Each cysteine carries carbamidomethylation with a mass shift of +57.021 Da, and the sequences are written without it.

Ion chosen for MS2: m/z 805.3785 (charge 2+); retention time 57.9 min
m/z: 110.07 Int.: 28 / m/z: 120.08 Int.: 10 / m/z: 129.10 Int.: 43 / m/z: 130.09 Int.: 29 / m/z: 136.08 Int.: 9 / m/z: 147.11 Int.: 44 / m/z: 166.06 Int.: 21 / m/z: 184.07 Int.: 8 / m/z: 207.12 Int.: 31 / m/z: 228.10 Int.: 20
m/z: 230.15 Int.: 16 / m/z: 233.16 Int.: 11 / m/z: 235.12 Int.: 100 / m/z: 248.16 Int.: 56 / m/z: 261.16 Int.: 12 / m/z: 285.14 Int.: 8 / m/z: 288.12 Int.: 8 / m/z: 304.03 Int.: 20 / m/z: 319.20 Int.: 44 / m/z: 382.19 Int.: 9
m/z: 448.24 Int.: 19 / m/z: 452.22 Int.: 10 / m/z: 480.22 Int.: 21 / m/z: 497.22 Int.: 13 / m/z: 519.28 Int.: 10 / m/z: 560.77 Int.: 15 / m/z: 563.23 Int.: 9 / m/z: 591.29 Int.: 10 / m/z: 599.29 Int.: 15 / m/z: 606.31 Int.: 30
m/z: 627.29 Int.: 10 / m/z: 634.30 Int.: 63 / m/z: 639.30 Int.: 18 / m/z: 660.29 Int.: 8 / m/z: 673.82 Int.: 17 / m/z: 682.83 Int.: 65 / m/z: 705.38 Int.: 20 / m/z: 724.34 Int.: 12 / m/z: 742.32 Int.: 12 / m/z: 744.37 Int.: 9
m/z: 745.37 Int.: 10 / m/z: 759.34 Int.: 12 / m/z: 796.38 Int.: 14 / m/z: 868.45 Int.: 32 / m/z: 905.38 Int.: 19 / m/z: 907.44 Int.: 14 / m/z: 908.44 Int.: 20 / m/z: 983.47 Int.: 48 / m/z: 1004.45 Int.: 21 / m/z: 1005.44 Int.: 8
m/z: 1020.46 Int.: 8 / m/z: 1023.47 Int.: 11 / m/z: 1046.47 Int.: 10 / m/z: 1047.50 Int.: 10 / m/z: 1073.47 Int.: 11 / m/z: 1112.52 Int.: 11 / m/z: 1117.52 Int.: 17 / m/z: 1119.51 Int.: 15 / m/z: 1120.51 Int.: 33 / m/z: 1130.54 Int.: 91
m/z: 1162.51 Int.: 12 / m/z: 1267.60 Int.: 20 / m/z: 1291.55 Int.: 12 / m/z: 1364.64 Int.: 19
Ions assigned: 147.11 (y1 +K) | 248.16 (y2 +T) | 319.20 (y3 +A) | 448.24 (y4 +E) | 519.28 (y5 +A) | 606.31 (y6 +S) | 705.38 (y7 +V) | 868.45 (y8 +Y) | 983.47 (y9 +D) | 1130.54 (y10 +F) | 1267.60 (y11 +H) | 634.30 (y11^2) | 1364.64 (y12 +P) | 682.83 (y12^2) | 480.22 (b5) | 627.29 (b6 +F) | 742.32 (b7 +D) | 905.38 (b8 +Y) | 1004.45 (b9 +V) | 1162.51 (b11 +SA) | 1291.55 (b12 +E) | 129.10 (y1-H2O) | 130.09 (y1-NH3) | 230.15 (y2-H2O) | 673.82 (y12-H2O^2) | 228.10 (b3-H2O) | 1073.47 (b10-H2O) | 452.22 (a5) | 599.29 (a6) | 796.38 (precursor-H2O^2) | 207.12 (int PH-CO) | 235.12 (int PH) | 285.14 (int HF) | 288.12 (int SAE) | 382.19 (int PHF) | 497.22 (int PHFD) | 759.34 (int PHFDYV) | 110.07 (Imm-H) | 120.08 (Imm-F) | 136.08 (Imm-Y)
Possible peptides:
* GSTPHFDYVSAEATK, 99%
Bonds covered: 12 of 14 | Measured neutral mass: 1608.742 Da | Order not shown by the fragments: G1-T3

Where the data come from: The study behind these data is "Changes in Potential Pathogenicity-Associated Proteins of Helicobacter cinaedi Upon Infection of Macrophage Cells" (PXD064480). The specimen is from Helicobacter cinaedi CCUG 18818 = ATCC BAA-847. The proteins were cleaved with trypsin. MS used: Q Exactive HF.